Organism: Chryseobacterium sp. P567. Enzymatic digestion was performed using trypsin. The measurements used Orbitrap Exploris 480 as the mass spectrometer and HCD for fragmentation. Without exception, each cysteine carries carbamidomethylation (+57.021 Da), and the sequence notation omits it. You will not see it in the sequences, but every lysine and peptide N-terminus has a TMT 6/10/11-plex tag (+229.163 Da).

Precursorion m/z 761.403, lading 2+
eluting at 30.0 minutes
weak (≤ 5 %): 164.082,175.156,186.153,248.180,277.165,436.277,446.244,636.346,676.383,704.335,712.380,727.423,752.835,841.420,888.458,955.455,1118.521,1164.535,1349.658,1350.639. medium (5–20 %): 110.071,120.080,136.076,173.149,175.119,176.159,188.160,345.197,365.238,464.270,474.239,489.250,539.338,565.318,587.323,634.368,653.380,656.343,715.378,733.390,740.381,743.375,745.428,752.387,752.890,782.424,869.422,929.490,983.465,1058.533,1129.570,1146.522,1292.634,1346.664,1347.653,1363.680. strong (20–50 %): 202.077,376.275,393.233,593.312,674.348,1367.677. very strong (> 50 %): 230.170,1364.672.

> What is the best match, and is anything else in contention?
1. YAEFENYK - 0.99

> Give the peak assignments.
376.275 is y1 | 539.338 is y2 | 653.380 is y3 | 782.424 is y4 | 929.490 is y5 | 1058.533 is y6 | 1129.570 is y7 | 393.233 is b1 | 464.270 is b2 | 593.312 is b3 | 740.381 is b4 | 869.422 is b5 | 983.465 is b6 | 1146.522 is b7 | 365.238 is a1 | 436.277 is a2 | 565.318 is a3 | 752.890 is precursor-NH3++ | 120.080 is Imm-F | 136.076 is Imm-Y | 230.170 is intact tag

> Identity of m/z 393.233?
You are looking at b1 at m/z 393.233, which corresponds to the first residue (Y), charge 1+.

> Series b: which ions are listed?
b1, b2, b3, b4, b5, b6 and b7.